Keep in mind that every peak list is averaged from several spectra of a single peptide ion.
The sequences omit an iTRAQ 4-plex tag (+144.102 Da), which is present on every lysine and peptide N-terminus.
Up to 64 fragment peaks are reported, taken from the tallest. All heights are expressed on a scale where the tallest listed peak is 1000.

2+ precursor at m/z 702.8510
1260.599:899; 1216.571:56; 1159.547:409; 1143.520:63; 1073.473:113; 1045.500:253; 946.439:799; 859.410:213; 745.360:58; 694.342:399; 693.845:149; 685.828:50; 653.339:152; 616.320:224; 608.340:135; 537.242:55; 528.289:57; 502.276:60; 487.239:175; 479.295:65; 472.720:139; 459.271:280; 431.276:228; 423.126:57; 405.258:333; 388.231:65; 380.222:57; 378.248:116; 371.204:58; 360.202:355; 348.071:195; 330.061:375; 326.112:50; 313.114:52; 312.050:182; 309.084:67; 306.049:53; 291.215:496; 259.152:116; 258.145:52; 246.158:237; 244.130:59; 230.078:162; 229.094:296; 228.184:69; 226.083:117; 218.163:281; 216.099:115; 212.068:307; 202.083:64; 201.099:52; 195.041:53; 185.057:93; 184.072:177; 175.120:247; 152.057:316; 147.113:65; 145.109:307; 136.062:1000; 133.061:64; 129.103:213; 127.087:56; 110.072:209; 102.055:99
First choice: TNVSNENNNVR (firm, 99%)
Monoisotopic mass: 1403.6875 Da
Cleavages seen: 9 of 10
Residues the ladder does not order: N9-V10
What each peak is:
- immonium E, 102.06
- cleaved tag, 145.11
- y1, 175.12
- a1, 218.16
- b1, 246.16
- b2, 360.20
- y3-NH3, 371.20
- y3, 388.23
- a3, 431.28
- b3, 459.27
- y4, 502.28
- b4-H2O, 528.29
- y5, 616.32
- precursor-H2O^2, 693.85
- precursor-NH3^2, 694.34
- y6, 745.36
- y7, 859.41
- y8, 946.44
- y9, 1045.50
- y10, 1159.55

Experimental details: Organism(s): Plasmodium falciparum. Fragmentation = HCD.